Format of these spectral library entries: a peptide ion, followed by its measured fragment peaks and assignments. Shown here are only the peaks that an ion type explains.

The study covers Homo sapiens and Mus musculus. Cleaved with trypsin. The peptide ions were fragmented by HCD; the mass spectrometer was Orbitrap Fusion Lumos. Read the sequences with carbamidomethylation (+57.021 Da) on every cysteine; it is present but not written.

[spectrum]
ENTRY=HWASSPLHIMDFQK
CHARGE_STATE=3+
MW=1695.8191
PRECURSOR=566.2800
147.1127|32 [y1] / 159.0916|15 [imm. W] / 251.1503|9 [int. LH] / 258.1449|13 [y2-NH3]
275.1715|11 [y2] / 296.1507|60 [a2] / 324.1457|81 [b2] / 395.1827|11 [b3]
422.2399|38 [y3] / 458.7251|77 [b8++] / 497.2177|11 [int. HIMD] / 515.2662|27 [b9++]
537.2670|16 [y4] / 551.2364|27 [b5-H2O] / 560.6083|9 [prec-NH3+++] / 569.2464|36 [b5]
608.3126|10 [y10++] / 638.3008|73 [b11++] / 651.8287|15 [y11++] / 668.3071|60 [y5]
687.3477|53 [y12++] / 711.8353|18 [b12++] / 751.3881|19 [a7] / 761.3721|11 [b7-H2O]
771.8759|10 [y13-NH3++] / 779.3834|92 [b7] / 781.3904|100 [y6] / 918.4495|42 [y7]
1128.5858|16 [y9] / 1302.6471|9 [y11]
How sure: 99%

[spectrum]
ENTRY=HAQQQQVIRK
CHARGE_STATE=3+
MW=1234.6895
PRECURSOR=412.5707
181.1086|12 [a2] / 209.1036|73 [b2] / 233.1142|27 [b4++] / 257.1248|8 [int. QQ]
258.1874|9 [y4++] / 286.1879|10 [y2-NH3] / 288.6302|13 [b5-NH3++] / 297.1438|22 [b5++]
303.2145|23 [y2] / 319.1519|50 [b3-H2O] / 320.1357|15 [b3-NH3] / 337.1626|39 [b3]
406.8958|9 [prec-NH3+++] / 416.2987|86 [y3] / 448.1947|9 [b4-NH3] / 465.2213|64 [b4]
515.3672|100 [y4] / 576.2527|15 [b5-NH3] / 593.2796|30 [b5] / 626.3987|32 [y5-NH3]
643.4254|66 [y5] / 721.3379|13 [b6] / 754.4574|16 [y6-NH3] / 771.4830|12 [y6]
How sure: 99%

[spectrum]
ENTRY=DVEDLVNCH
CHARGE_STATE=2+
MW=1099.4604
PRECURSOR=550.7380
156.0768|14 [y1] / 187.1078|100 [a2] / 215.1028|25 [b2] / 245.0771|5 [int. ED]
275.0812|3 [int. NC] / 298.0974|3 [y2-H2O] / 316.1077|16 [y2] / 340.1506|3 [int. EDL-H2O]
344.1455|5 [b3] / 358.1616|3 [int. EDL] / 413.1241|5 [y3-NH3] / 430.1505|36 [y3]
459.1725|11 [b4] / 529.2188|29 [y4] / 572.2556|4 [b5] / 642.3026|16 [y5]
757.3290|27 [y6] / 868.3605|14 [y7-H2O] / 869.3502|5 [y7-NH3] / 886.3709|37 [y7]
How sure: 99%

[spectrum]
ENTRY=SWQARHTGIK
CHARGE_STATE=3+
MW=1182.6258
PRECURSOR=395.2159
147.1129|48 [y1] / 159.0918|19 [imm. W] / 246.1239|100 [a2] / 260.1971|9 [y2]
274.1188|23 [b2] / 317.2182|10 [y3] / 356.2043|6 [int. QAR] / 391.7353|24 [y7++]
418.2663|11 [y4] / 446.7593|27 [y8-H2O++] / 447.2525|34 [y8-NH3++] / 455.7644|63 [y8++]
548.8036|23 [y9++] / 555.3243|6 [y5]
How sure: 99%

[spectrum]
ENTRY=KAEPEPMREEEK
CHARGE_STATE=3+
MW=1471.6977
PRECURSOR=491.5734
147.1128|31 [y1] / 183.1127|19 [b2-NH3] / 199.1079|24 [int. EP-CO] / 227.1027|43 [int. EP]
258.1448|31 [y2-H2O] / 276.1554|37 [y2] / 312.1551|19 [b3-NH3] / 329.1825|26 [b3]
459.7216|44 [y7++] / 485.8979|28 [prec-NH3+++] / 555.2768|26 [b5] / 572.7692|98 [y9++]
599.2836|16 [b10++] / 628.2856|32 [y10-H2O++] / 637.2906|18 [y10++] / 663.8020|19 [b11++]
672.8090|78 [y11++] / 900.4241|17 [y7-H2O] / 918.4344|100 [y7] / 1144.5295|36 [y9]
How sure: 99%